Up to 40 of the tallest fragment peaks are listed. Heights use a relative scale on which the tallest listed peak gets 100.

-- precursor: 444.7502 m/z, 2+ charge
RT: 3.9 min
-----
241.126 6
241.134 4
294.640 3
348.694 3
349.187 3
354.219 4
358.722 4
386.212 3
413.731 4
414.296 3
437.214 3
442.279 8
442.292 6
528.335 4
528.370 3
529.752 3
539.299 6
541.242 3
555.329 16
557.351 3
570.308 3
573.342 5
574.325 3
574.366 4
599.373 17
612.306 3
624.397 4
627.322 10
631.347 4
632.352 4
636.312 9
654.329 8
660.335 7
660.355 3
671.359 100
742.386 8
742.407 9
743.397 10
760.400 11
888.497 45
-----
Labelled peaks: y6 = 631.347, b4 = 442.279, b6 = 671.359, b7 = 742.386, b2-NH3 = 241.126, b3-NH3 = 354.219, b5-NH3 = 539.299, b6-NH3 = 654.329
ID: TRLANDAK (prob. 90%)
Modifications: none; Precursor error: +3.8 ppm; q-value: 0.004; Neutral mass: 887.486 Da

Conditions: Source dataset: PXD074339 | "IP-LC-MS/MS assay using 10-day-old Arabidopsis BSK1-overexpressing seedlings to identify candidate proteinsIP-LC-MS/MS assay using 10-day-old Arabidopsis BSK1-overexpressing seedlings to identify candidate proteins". This one is from Arabidopsis thaliana. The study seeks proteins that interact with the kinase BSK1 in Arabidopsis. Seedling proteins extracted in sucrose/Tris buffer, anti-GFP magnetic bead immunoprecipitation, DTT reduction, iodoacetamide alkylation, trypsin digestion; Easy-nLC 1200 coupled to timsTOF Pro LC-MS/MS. Recorded for this sample: material: seedlings; time: 10 days; extract: anti-GFP immunoprecipitation. Peptides were generated by digestion with trypsin. Mass spectrometer timsTOF Pro, fragmentation CID.